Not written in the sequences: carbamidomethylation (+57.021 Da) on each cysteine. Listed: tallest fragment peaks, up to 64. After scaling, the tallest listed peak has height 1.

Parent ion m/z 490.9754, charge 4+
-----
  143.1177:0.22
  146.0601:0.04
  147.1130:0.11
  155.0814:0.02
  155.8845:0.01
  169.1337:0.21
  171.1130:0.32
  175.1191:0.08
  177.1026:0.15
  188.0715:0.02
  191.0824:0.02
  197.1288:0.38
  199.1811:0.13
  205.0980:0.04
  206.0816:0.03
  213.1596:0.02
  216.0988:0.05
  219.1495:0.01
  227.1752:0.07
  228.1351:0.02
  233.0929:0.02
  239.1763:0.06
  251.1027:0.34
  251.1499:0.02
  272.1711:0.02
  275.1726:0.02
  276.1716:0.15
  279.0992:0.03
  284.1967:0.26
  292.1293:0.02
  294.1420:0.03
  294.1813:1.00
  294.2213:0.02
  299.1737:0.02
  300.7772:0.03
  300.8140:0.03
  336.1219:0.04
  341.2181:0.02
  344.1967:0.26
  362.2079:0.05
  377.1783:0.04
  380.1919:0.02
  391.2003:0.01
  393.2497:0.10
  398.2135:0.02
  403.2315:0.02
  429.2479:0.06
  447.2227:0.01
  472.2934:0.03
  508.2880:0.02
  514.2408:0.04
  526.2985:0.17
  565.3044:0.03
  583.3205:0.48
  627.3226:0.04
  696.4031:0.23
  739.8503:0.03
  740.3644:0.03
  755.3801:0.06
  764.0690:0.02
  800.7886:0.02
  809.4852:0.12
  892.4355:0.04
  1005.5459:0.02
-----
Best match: DYGFSQEEIHQLHSDR (90%)
Modifications: none | Molecular formula: C84H121N25O30 | Mass error: +0.7 ppm | Taxon: Rattus norvegicus | Observed mass: 1959.872 Da | Stretches of unproven order: D1-Y2, S5-I9, S14-D15
Peaks accounted for:
175.12 y1
251.10 a2
279.10 b2
336.12 b3
377.18 y3
514.24 y4
627.32 y5
739.85 y12(2+)
755.38 y6
892.44 y7
Apparently also in the isolation window: AVLLGPPGAGK (2+, m/z 490.30): y1 147.11, b2 171.11, y3 275.17, b3 284.20, y5 429.25, y6 526.30, y7 583.32, y8 696.40, y9 809.49

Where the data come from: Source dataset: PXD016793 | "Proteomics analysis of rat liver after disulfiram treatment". Source organism: Rattus norvegicus. Experimental condition: strain: Sprague-Dawley; material: liver; treatment: disulfiram; dose: 100 mg/kg body weight; medium: standard diet; time: 12 weeks. Digestion of the proteins employed trypsin. The fragmentation method was HCD, and the measurements were made on Q Exactive.